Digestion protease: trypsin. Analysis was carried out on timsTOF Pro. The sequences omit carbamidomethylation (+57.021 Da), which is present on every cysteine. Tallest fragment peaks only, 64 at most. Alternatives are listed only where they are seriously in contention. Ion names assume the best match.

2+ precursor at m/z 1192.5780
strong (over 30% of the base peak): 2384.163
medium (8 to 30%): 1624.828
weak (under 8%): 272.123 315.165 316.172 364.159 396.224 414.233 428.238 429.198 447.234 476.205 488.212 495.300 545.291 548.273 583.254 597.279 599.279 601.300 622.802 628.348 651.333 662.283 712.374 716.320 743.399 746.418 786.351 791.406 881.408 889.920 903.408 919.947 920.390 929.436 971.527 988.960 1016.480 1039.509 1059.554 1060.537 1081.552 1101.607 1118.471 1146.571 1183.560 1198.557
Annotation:
m/z 628.348: y6
m/z 791.406: y7 +Y
m/z 272.123: b2 +K(fo)D
m/z 548.273: b4 +LY
m/z 1059.554: b9
m/z 1146.571: b10 +S
m/z 601.300: b5-18
m/z 716.320: b6-17
m/z 929.436: b8-17
m/z 1039.509: b20-17(2+)
m/z 1183.560: p-18(2+)
m/z 2384.163: p
Top hit: K(fo)DLYANNVLSGGTTMYPGIADR
Certainty: 35%
Next best: other, 65%
Precursor neutral mass: 2383.141 Da